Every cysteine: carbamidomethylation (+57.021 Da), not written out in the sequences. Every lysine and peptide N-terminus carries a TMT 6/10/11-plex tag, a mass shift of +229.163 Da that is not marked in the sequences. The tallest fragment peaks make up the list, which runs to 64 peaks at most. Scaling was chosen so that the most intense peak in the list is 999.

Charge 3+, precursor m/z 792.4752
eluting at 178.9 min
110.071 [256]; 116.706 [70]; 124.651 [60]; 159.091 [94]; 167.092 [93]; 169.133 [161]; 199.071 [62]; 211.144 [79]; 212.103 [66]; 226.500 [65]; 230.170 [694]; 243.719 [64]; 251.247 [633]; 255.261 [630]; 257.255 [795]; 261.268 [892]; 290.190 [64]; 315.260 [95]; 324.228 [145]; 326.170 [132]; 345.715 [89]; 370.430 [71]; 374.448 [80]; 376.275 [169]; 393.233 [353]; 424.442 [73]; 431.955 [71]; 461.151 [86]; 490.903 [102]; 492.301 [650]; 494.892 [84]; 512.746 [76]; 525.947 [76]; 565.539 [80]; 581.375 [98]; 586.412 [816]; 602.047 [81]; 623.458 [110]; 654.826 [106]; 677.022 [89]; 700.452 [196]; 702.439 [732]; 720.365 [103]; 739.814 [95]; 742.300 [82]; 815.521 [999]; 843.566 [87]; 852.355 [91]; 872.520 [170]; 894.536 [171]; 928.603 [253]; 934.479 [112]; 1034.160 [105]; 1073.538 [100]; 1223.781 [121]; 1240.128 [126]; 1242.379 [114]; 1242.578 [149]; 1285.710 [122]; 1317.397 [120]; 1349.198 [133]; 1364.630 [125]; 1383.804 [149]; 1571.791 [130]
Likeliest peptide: YVPILIPVEEVGHNPLK
P(correct): 0.99
PTMs: only the fixed ones
Error: +0.3 ppm
Intensity explained: 43%
Backbone bonds with an ion: 9 of 16
Protein match: Large subunit ribosomal protein L2 (MGAL_10B004757, A0A8B6DX81)
Residues: 45-61
Species: Mytilus galloprovincialis
Peaks accounted for:
- 376.275: y1+
- 586.412: y3+
- 700.452: y4+
- 894.536: y6+
- 393.233: b1+
- 492.301: b2+
- 702.439: b4+
- 815.521: b5+
- 928.603: b6+
- 324.228: int PIL
- 326.170: int PVE
- 110.071: imm(H)
- 230.170: whole tag

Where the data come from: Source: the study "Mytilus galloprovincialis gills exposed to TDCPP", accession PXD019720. Organism of origin: Mytilus galloprovincialis. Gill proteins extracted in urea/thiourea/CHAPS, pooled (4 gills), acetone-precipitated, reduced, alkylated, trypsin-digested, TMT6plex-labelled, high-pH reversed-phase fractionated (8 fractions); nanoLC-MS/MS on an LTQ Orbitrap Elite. Proteolytic enzyme: trypsin. Mass spectrometer: LTQ Orbitrap Elite.